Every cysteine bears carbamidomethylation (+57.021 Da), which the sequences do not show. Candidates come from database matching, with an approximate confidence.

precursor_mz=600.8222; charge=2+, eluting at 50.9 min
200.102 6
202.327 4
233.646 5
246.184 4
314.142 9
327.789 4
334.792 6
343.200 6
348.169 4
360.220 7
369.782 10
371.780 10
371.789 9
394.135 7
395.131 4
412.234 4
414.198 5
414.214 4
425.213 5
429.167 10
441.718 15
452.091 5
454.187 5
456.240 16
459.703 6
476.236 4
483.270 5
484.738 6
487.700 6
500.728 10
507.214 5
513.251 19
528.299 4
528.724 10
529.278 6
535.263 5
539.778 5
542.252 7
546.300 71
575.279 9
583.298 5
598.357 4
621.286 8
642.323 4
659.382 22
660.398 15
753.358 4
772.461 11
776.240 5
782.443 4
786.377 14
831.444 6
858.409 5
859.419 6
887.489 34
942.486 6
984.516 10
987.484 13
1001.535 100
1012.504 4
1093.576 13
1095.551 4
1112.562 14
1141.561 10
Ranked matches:
1. AQNDLIWNVK (very strong, 99%)
Modifications: none; Theoretical neutral mass: 1199.6299 Da; Precursor error: -0.0 ppm; Backbone bonds with an ion: 7 of 9; Protein match: Poly [ADP-ribose] polymerase 1 (PARP1, P18493); Residues: 243-252
Labelled peaks:
mz,ion
246.184,y2
360.220,y3
546.300,y4
659.382,y5
772.461,y6
887.489,y7
1001.535,y8
200.102,b2
314.142,b3
429.167,b4
542.252,b5
343.200,y3-NH3
529.278,y4-NH3
984.516,y8-NH3
1112.562,y9-NH3
456.240,int NDLI

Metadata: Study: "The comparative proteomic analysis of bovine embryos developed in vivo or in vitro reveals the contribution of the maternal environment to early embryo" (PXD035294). The biological source of the sample is Bos taurus. The study compares the proteome of bovine embryos developed in vivo (recovered from superovulated, inseminated donors) with embryos produced in vitro, to assess the maternal contribution to early development. Pools of 4 grade-1 embryos at five stages (4-6 cell, 8-12 cell, morula, compact morula, blastocyst) were analysed by label-free quantitative nanoLC-MS/MS, with 3-4 pools per origin and stage. Peptides were generated by digestion with trypsin. Instrument: timsTOF.